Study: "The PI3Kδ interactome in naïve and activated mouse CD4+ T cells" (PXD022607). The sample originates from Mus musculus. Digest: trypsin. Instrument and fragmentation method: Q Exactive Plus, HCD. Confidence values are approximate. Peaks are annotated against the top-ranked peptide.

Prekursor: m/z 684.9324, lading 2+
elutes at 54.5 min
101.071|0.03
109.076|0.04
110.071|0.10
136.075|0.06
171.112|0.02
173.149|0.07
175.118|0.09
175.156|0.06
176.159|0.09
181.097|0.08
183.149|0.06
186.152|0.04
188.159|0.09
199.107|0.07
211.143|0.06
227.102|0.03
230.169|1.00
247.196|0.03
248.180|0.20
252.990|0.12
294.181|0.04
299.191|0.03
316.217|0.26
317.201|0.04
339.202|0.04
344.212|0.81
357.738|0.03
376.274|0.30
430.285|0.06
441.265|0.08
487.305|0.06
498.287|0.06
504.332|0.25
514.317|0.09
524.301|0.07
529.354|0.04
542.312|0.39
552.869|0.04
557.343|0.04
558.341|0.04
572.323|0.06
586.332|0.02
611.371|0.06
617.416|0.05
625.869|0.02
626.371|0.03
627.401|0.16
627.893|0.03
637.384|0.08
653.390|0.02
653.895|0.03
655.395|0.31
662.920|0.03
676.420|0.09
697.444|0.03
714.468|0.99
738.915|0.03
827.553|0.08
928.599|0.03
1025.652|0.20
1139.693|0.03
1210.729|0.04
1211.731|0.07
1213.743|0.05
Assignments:
  376.274 y1
  504.332 y2
  617.416 y3
  714.468 y4
  357.738 y4++
  827.553 y5
  928.599 y6
  1025.652 y7
  344.212 b1
  441.265 b2
  542.312 b3
  655.395 b4
  487.305 y2-NH3
  697.444 y4-NH3
  524.301 b3-H2O
  637.384 b4-H2O
  316.217 a1
  514.317 a3
  627.401 a4
  676.420 precursor-NH3++
  171.112 internal-PT-CO
  181.097 internal-PT-H2O
  183.149 internal-IP-CO
  199.107 internal-PT
  211.143 internal-IP
  339.202 internal-PIQ
  101.071 imm Q
  230.169 tag ion
Best match: [+229.1629]-NPTIPIQK[+229.1629]
How sure: very high, 99%
Modifications: a TMT 6/10/11-plex tag on the N-terminus and a TMT 6/10/11-plex tag on K8; Elemental formula: C57[13C]8H111N13[15N]2O16; Theoretical neutral mass: 1367.8542 Da; Matched intensity: 75%; Protein match: Glycylpeptide N-tetradecanoyltransferase 2 (Nmt2, O70311); Position in protein: 114-121; Species: Mus musculus; Order not fixed by the main ion series: none